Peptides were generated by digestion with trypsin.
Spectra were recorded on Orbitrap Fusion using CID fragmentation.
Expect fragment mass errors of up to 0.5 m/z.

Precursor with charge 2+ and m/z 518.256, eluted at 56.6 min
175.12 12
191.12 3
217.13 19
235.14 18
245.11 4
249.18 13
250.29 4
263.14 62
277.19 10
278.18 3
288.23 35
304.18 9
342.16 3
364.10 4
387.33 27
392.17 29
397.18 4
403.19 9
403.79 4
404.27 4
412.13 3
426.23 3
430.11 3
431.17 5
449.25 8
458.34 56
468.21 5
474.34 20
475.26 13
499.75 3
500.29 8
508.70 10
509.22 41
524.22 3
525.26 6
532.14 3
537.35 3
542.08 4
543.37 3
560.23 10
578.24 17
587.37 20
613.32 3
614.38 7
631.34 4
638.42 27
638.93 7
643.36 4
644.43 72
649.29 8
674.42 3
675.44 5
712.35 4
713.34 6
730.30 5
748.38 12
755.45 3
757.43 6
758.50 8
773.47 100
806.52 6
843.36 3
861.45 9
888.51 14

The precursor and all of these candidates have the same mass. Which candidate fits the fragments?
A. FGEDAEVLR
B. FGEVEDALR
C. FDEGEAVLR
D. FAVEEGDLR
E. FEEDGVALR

It is C, FDEGEAVLR.

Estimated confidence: 99%
Matched peaks:
mz,ion
175.12,y1
235.14,a2
245.11,b2-H2O
263.14,b2
288.23,y2
364.10,a3
387.33,y3
392.17,b3
431.17,b4-H2O
449.25,b4
458.34,y4
509.22,prec-H2O^2
560.23,b5-H2O
578.24,b5
587.37,y5
631.34,b6-H2O
644.43,y6
649.29,b6
730.30,b7-H2O
748.38,b7
755.45,y7-H2O
773.47,y7
843.36,b8-H2O
861.45,b8
888.51,y8